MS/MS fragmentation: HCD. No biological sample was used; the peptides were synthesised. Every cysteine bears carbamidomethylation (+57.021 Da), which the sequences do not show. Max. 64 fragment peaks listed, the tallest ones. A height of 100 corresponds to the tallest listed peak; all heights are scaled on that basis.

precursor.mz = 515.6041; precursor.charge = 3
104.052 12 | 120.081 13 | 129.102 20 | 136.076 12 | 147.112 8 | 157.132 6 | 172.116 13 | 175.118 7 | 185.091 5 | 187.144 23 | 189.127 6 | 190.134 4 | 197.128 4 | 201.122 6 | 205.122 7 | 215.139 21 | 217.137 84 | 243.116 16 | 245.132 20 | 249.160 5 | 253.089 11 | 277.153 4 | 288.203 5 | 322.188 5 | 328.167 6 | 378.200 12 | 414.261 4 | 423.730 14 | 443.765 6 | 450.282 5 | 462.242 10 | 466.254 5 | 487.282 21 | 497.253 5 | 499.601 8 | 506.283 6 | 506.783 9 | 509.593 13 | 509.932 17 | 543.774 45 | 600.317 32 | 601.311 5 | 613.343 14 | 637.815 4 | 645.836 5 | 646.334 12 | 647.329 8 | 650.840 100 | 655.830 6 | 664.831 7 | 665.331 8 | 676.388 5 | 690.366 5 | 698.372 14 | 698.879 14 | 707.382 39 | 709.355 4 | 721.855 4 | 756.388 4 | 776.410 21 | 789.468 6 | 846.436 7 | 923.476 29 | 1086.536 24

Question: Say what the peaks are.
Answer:
175.118	y1
322.188	y2
450.282	y3
613.343	y4
776.410	y5
923.476	y6
462.242	y6(2+)
1086.536	y7
543.774	y7(2+)
600.317	y8(2+)
650.840	y9(2+)
707.382	y10(2+)
245.132	b2
698.372	y10-H2O(2+)
328.167	b3-H2O
217.137	a2
509.932	p-NH3(3+)
187.144	int LT-CO
197.128	int LT-H2O
215.139	int LT
249.160	int LY-CO
277.153	int LY
378.200	int TLY
104.052	imm M
120.081	imm F
136.076	imm Y
698.879	y10-H2O(2+) isotope

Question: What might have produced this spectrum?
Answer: MLTLYFYYKFR (confidence 0.99)

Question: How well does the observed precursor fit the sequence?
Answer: The theoretical value, m/z 515.6039, yields a relative error of +0.5 ppm.

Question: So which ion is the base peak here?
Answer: The m/z 650.840 peak is y9(2+), meaning the last 9 residues (TLYFYYKFR), charge 2+.

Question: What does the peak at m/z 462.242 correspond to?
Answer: The signal at m/z 462.242 corresponds to y6(2+), namely the last 6 residues (FYYKFR), charge 2+.

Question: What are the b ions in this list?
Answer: b2.